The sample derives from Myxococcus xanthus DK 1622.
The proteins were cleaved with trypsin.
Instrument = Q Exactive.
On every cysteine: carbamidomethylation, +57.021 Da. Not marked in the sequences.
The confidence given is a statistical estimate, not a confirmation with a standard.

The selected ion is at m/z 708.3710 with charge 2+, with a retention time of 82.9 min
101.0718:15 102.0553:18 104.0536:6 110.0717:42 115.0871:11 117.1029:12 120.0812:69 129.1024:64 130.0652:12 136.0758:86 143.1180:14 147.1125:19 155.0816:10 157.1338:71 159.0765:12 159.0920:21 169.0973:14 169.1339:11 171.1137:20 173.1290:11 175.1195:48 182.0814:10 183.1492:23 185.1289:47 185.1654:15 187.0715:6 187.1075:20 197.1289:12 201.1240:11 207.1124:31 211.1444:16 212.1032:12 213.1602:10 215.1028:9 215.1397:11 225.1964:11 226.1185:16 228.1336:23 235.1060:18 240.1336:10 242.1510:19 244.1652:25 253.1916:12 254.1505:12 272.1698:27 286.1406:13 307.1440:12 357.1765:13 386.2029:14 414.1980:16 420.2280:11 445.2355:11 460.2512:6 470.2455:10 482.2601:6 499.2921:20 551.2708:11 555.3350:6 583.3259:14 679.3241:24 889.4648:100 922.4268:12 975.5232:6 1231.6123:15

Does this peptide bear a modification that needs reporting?
Yes, namely deamidation on N4.

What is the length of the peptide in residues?
14 residues long.

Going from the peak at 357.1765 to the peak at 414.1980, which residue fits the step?
The distance between the peaks is 57.0215, which fits the residue mass of glycine (G), 57.0215.

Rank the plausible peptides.
ALGN(deam)GLPIGAMLCK, 0.99

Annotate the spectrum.
imm M (104.05), y(1)-H2O (129.10), y(1) (147.11), a(2) (157.13), b(2) (185.13), b(3) (242.15), internal-LGN(deam) (286.14), y(2) (307.14), b(4) (357.18), a(5) (386.20), b(5) (414.20), y(3) (420.23), y(8) 2+ (445.24), internal-PIGAM (470.25), y(4) (551.27), internal-PIGAML (583.33), y(6) (679.32), y(8) (889.46), y(12) (1231.61)

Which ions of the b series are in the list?
b2, b3, b4 and b5.

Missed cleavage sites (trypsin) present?
No.

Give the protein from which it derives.
Acetylornithine aminotransferase (argD, P59318), residues 269 to 282.